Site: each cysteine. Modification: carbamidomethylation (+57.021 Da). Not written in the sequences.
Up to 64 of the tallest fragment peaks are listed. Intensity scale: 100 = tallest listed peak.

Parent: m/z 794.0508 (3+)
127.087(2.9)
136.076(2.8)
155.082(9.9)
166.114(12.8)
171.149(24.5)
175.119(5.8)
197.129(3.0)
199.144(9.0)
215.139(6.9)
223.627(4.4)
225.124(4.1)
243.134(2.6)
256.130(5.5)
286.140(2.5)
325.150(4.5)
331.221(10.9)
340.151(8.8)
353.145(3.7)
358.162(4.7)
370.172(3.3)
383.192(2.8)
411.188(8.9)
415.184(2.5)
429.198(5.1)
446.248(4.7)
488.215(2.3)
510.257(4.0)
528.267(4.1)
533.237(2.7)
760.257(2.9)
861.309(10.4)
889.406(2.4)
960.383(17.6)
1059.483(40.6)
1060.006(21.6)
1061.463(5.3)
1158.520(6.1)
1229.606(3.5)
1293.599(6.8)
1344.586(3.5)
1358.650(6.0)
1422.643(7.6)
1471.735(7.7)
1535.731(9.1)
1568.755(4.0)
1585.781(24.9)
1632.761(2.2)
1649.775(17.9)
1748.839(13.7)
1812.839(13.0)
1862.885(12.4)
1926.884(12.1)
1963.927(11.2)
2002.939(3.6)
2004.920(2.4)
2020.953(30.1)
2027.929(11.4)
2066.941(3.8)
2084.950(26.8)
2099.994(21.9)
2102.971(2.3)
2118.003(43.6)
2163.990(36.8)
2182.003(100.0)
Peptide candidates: unidentified
Observed mass: 2379.131 Da

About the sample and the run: The sample was sourced from Trypanosoma brucei. Protease for the digest: trypsin. Tandem mass spectra were obtained on Q Exactive. These are deconvoluted peaks, so an ion of higher charge, the precursor included, can appear at its 1+ m/z.